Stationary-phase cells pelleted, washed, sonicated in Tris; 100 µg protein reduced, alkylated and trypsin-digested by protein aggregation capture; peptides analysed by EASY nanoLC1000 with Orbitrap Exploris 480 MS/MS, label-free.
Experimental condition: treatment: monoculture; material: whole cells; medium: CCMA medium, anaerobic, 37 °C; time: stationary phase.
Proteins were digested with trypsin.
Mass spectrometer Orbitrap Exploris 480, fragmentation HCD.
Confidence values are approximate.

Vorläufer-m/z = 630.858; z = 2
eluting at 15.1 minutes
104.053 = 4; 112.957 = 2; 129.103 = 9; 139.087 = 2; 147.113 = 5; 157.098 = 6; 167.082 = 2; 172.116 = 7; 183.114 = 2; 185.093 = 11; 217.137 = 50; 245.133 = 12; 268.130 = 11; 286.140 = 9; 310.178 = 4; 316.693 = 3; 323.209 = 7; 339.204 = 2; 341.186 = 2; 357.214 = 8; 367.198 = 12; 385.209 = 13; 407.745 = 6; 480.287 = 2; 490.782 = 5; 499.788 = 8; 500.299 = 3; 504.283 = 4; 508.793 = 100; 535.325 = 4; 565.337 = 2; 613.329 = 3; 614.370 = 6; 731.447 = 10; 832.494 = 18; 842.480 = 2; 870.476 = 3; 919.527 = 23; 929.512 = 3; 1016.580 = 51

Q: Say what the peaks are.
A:
ion	m/z
y1 +K	147.113
y2 +Y	310.178
y4 +PK	535.325
y5^2 +P	316.693
y6 +V	731.447
y7 +T	832.494
y8 +S	919.527
y9 +P	1016.580
y9^2	508.793
y10^2 +I	565.337
b2 +MI	245.133
y1-H2O	129.103
y7-H2O^2	407.745
y9-H2O^2	499.788
a2	217.137
int(PS-CO)	157.098
int(PS-H2O)	167.082
int(PS)	185.093
int(PST-H2O)	268.130
int(PST)	286.140
int(PPK)	323.209
int(PSTV)	385.209
immonium M	104.053

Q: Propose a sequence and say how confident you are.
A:
#1 MIPSTVPPKYK (confident)

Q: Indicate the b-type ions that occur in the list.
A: b2.